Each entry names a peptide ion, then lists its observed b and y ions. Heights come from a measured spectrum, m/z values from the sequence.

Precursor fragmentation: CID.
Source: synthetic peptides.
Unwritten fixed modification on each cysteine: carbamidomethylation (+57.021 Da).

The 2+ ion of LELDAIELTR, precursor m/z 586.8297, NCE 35
175.1190 : 6 "y1"
243.1339 : 43 "b2"
276.1666 : 11 "y2"
356.2180 : 11 "b3"
389.2507 : 14 "y3"
465.7664 : 9 "y8(2+)"
471.2449 : 14 "b4"
518.2933 : 43 "y4"
530.2877 : 9 "y9(2+)"
542.2820 : 29 "b5"
631.3774 : 29 "y5"
655.3661 : 23 "b6"
702.4145 : 20 "y6"
784.4087 : 11 "b7"
817.4414 : 40 "y7"
897.4928 : 9 "b8"
930.5255 : 100 "y8"
998.5405 : 9 "b9"

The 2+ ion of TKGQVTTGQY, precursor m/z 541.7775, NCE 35
182.0812 : 33 "y1"
230.1499 : 16 "b2"
257.6528 : 3 "b5(2+)"
287.1714 : 3 "b3"
310.1397 : 10 "y2"
358.7005 : 10 "b7(2+)"
367.1612 : 10 "y3"
387.2112 : 3 "b8(2+)"
415.2299 : 19 "b4"
451.2405 : 89 "b9(2+)"
468.2089 : 21 "y4"
491.2536 : 6 "y9(2+)"
514.2984 : 100 "b5"
569.2566 : 41 "y5"
615.3461 : 17 "b6"
668.3250 : 14 "y6"
716.3937 : 13 "b7"
773.4152 : 11 "b8"
796.3835 : 3 "y7"
853.4050 : 19 "y8"
901.4738 : 73 "b9"

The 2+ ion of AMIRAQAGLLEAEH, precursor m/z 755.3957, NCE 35
285.1194 : 5 "y2"
356.1565 : 14 "y3"
456.7578 : 4 "b9(2+)"
472.2701 : 5 "b4"
484.2458 : 1 "y9(2+)"
485.1991 : 10 "y4"
513.2999 : 5 "b10(2+)"
543.3072 : 3 "b5"
577.8212 : 8 "b11(2+)"
597.8149 : 3 "y11(2+)"
598.2831 : 16 "y5"
613.3397 : 5 "b12(2+)"
654.3569 : 7 "y12(2+)"
671.3657 : 13 "b6"
677.8610 : 2 "b13(2+)"
711.3672 : 6 "y6"
719.8772 : 2 "y13(2+)"
742.4028 : 9 "b7"
768.3887 : 8 "y7"
799.4243 : 7 "b8"
839.4258 : 9 "y8"
912.5084 : 33 "b9"
967.4843 : 1 "y9"
1025.5924 : 34 "b10"
1038.5215 : 6 "y10"
1154.6350 : 44 "b11"
1194.6226 : 1 "y11"
1225.6721 : 34 "b12"
1354.7147 : 100 "b13"

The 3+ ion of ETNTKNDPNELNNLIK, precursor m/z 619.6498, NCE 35
231.0975 : 2 "b2"
260.1969 : 9 "y2"
357.7291 : 5 "y6(2+)"
373.2809 : 5 "y3"
422.2504 : 2 "y7(2+)"
487.3239 : 7 "y4"
507.7280 : 2 "b9(2+)"
527.7982 : 100 "y9(2+)"
572.2493 : 14 "b10(2+)"
585.3117 : 5 "y10(2+)"
601.3668 : 91 "y5"
642.3331 : 5 "y11(2+)"
706.3806 : 27 "y12(2+)"
714.4509 : 66 "y6"
756.9045 : 14 "y13(2+)"
799.3763 : 2 "b14(2+)"
803.3530 : 16 "b7"
813.9259 : 52 "y14(2+)"
843.4935 : 25 "y7"
855.9183 : 11 "b15(2+)"
957.5364 : 5 "y8"

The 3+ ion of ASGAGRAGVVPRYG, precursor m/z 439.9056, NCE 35
159.0764 : 9 "b2"
198.1055 : 2 "y3(2+)"
246.6319 : 6 "y4(2+)"
286.1510 : 1 "b7(2+)"
287.1350 : 3 "b4"
296.1661 : 5 "y5(2+)"
364.1959 : 7 "b9(2+)"
395.2037 : 2 "y3"
413.7301 : 30 "b10(2+)"
492.2565 : 34 "y4"
516.2909 : 29 "y10(2+)"
551.8094 : 8 "y11(2+)"
580.3202 : 100 "y12(2+)"
591.3250 : 5 "y5"
623.8362 : 22 "y13(2+)"
727.3846 : 5 "b9"
826.4530 : 2 "b10"

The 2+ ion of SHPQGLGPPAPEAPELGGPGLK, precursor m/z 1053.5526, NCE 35
414.2711 : 2 "y4"
528.3140 : 3 "y6"
620.3151 : 8 "b6"
641.3981 : 5 "y7"
677.3365 : 12 "b7"
715.3879 : 5 "y15(2+)"
828.9514 : 2 "y18(2+)"
867.4935 : 13 "y9"
923.9578 : 5 "b20(2+)"
938.5306 : 9 "y10"
941.5071 : 100 "y20(2+)"
942.4792 : 20 "b10"
980.4998 : 4 "b21(2+)"
1010.0366 : 2 "y21(2+)"
1164.6259 : 29 "y12"
1168.5746 : 5 "b12"
1235.6631 : 2 "y13"
1239.6117 : 9 "b13"
1332.7158 : 5 "y14"
1429.7686 : 37 "y15"
1465.7070 : 4 "b15"
1486.7900 : 33 "y16"
1578.7911 : 3 "b16"
1599.8740 : 3 "y17"
1635.8125 : 2 "b17"
1656.8955 : 6 "y18"
1692.8340 : 2 "b18"
1882.0068 : 2 "y20"

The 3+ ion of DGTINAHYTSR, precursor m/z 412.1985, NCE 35
173.0557 : 7 "b2"
274.1034 : 7 "b3"
332.1641 : 21 "y5(2+)"
355.1668 : 14 "b7(2+)"
363.1987 : 14 "y3"
367.6826 : 71 "y6(2+)"
424.7041 : 100 "y7(2+)"
481.2462 : 79 "y8(2+)"
487.2223 : 7 "b9(2+)"
526.2620 : 29 "y4"
531.7700 : 57 "y9(2+)"
560.2807 : 14 "y10(2+)"

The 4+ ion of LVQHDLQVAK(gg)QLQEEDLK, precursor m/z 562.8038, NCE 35
213.1598 : 9 "b2"
260.1969 : 22 "y2"
297.1557 : 2 "b5(2+)"
341.2183 : 1 "b3"
353.6978 : 8 "b6(2+)"
375.2238 : 2 "y3"
381.1874 : 3 "y6(2+)"
417.7271 : 48 "b7(2+)"
437.7295 : 4 "y7(2+)"
439.2332 : 2 "y10(3+)"
458.9211 : 10 "b11(3+)"
467.2613 : 16 "b8(2+)"
472.2561 : 12 "y11(3+)"
478.2773 : 2 "b4"
496.6158 : 8 "b12(3+)"
501.7588 : 10 "y8(2+)"
502.7798 : 14 "b9(2+)"
504.2664 : 8 "y4"
514.9423 : 7 "y12(3+)"
539.3020 : 8 "b13(3+)"
552.6370 : 5 "y13(3+)"
582.3162 : 2 "b14(3+)"
593.3042 : 7 "b5"
622.8277 : 23 "y9(2+)"
623.8488 : 20 "b10(2+)"
625.3304 : 2 "b15(3+)"
633.3090 : 19 "y5"
636.6656 : 6 "y15(3+)"
658.3463 : 100 "y10(2+)"
663.6727 : 11 "b16(3+)"
679.3517 : 60 "y16(3+)"
687.8781 : 8 "b11(2+)"
706.3882 : 15 "b6"
707.8804 : 65 "y11(2+)"
712.3746 : 23 "y17(3+)"
744.4201 : 16 "b12(2+)"
761.3676 : 11 "y6"
771.9097 : 16 "y12(2+)"
808.4493 : 8 "b13(2+)"
828.4518 : 1 "y13(2+)"
834.4468 : 17 "b7"
872.9706 : 4 "b14(2+)"
874.4517 : 7 "y7"
885.9653 : 1 "y14(2+)"
933.5153 : 6 "b8"
954.4947 : 1 "y15(2+)"
995.0054 : 1 "b16(2+)"
1002.5102 : 2 "y8"
1004.5524 : 4 "b9"

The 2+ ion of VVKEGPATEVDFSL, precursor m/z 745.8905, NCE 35
219.1339 : 13 "y2"
327.2391 : 11 "b3"
341.2001 : 8 "b7(2+)"
366.2024 : 19 "y3"
391.7240 : 8 "b8(2+)"
456.2816 : 23 "b4"
481.2293 : 16 "y4"
505.7795 : 4 "b10(2+)"
513.3031 : 34 "b5"
563.2930 : 22 "b11(2+)"
580.2977 : 32 "y5"
610.3559 : 21 "b6"
636.8271 : 47 "b12(2+)"
646.8221 : 50 "y12(2+)"
680.3432 : 100 "b13(2+)"
681.3930 : 48 "b7"
696.3563 : 43 "y13(2+)"
709.3403 : 58 "y6"
782.4407 : 60 "b8"
810.3880 : 22 "y7"
881.4251 : 9 "y8"
911.4833 : 44 "b9"
978.4778 : 57 "y9"
1010.5517 : 97 "b10"
1035.4993 : 32 "y10"
1125.5786 : 83 "b11"
1164.5419 : 47 "y11"
1272.6471 : 63 "b12"
1292.6368 : 51 "y12"
1359.6791 : 3 "b13"

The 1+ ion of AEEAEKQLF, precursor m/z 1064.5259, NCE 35
330.1296 : 4 "b3"
401.1667 : 3 "b4"
530.2093 : 23 "b5"
535.3239 : 13 "y4"
658.3043 : 13 "b6"
664.3665 : 6 "y5"
735.4036 : 6 "y6"
786.3629 : 65 "b7"
864.4462 : 12 "y7"
899.4469 : 100 "b8"

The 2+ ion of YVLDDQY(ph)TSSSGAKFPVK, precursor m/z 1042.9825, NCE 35
343.2340 : 36 "y3"
376.2231 : 2 "b3"
460.7636 : 1 "y9(2+)"
490.3024 : 39 "y4"
491.2500 : 18 "b4"
504.2797 : 1 "y10(2+)"
554.8035 : 2 "y11(2+)"
606.2770 : 9 "b5"
618.3973 : 17 "y5"
676.3183 : 3 "y12(2+)"
689.4344 : 9 "y6"
734.3356 : 10 "b6"
740.3476 : 5 "y13(2+)"
746.4559 : 33 "y7"
797.8611 : 66 "y14(2+)"
833.4880 : 33 "y8"
855.3746 : 53 "y15(2+)"
871.8691 : 5 "b15(2+)"
911.9166 : 100 "y16(2+)"
920.5200 : 33 "y9"
961.4508 : 25 "y17(2+)"
969.9297 : 17 "b17(2+)"
977.3652 : 17 "b7"
1007.5520 : 47 "y10"
1078.4128 : 6 "b8"
1108.5997 : 55 "y11"
1165.4449 : 3 "b9"
1252.4769 : 6 "b10"
1339.5089 : 2 "b11"
1351.6294 : 28 "y12"
1396.5304 : 2 "b12"
1467.5675 : 5 "b13"
1479.6880 : 16 "y13"
1594.7148 : 18 "y14"
1595.6625 : 21 "b14"
1709.7418 : 6 "y15"
1742.7310 : 18 "b15"
1822.8259 : 5 "y16"
1938.8521 : 6 "b17"

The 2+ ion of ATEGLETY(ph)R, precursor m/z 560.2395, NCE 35
173.0921 : 5 "b2"
175.1190 : 11 "y1"
302.1347 : 9 "b3"
324.6231 : 1 "y4(2+)"
359.1561 : 7 "b4"
381.1651 : 4 "y5(2+)"
409.6758 : 5 "y6(2+)"
418.1486 : 23 "y2"
472.2402 : 40 "b5"
474.1971 : 52 "y7(2+)"
519.1963 : 61 "y3"
524.7210 : 41 "y8(2+)"
601.2828 : 9 "b6"
648.2389 : 100 "y4"
702.3304 : 7 "b7"
761.3229 : 19 "y5"
818.3444 : 51 "y6"
945.3601 : 7 "b8"
947.3870 : 18 "y7"